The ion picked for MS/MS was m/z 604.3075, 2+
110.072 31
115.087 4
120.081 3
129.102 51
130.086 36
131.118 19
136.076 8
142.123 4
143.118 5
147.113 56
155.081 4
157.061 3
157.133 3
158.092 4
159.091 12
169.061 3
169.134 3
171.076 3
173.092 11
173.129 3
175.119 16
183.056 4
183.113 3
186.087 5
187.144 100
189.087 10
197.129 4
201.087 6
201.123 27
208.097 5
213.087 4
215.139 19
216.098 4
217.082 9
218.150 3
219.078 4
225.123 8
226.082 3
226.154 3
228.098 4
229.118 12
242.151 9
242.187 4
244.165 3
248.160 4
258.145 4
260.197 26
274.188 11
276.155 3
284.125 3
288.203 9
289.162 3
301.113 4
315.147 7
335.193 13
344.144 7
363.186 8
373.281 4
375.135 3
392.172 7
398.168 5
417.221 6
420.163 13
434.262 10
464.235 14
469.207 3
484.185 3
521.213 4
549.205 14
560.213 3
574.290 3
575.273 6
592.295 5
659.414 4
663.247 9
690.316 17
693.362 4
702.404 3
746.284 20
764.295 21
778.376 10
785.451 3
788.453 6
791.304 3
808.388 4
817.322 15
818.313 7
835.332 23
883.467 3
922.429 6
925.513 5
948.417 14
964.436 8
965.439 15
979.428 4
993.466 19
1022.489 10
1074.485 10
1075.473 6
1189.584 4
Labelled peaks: 147.113 y1+; 248.160 y2+; 335.193 y3+; 434.262 y4+; 693.362 y6+; 808.388 y7+; 922.429 y8+; 993.466 y9+; 215.139 b2+; 129.102 y1-H2O+; 130.086 y1-NH3+; 197.129 b2-H2O+; 187.144 a2+; 301.113 int AND; 375.135 int DC[Carbamidomethyl]V
Candidate peptides: {"TIANDC[Carbamidomethyl]VVSTK": 0.90}
PTMs: carbamidomethylation on C6 | Molecular formula: C49H86N14O19S | Calculated monoisotopic mass: 1206.5914 Da | Explained intensity: 33% | Bonds covered: 8 of 10 | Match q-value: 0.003 | Measured neutral mass: 1206.600 Da

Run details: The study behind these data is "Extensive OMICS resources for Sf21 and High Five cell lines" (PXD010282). Species in the dataset: Spodoptera frugiperda and Trichoplusia ni. Recorded for this sample: strain: Sf21; material: cells; extract: tryptic peptides, high pH reversed-phase prefractionated; method: MaxQuant Andromeda peak list, HCD FTMS. Protease for the digest: trypsin. Where isotope peaks gave a fragment's charge, it was converted to its singly charged m/z.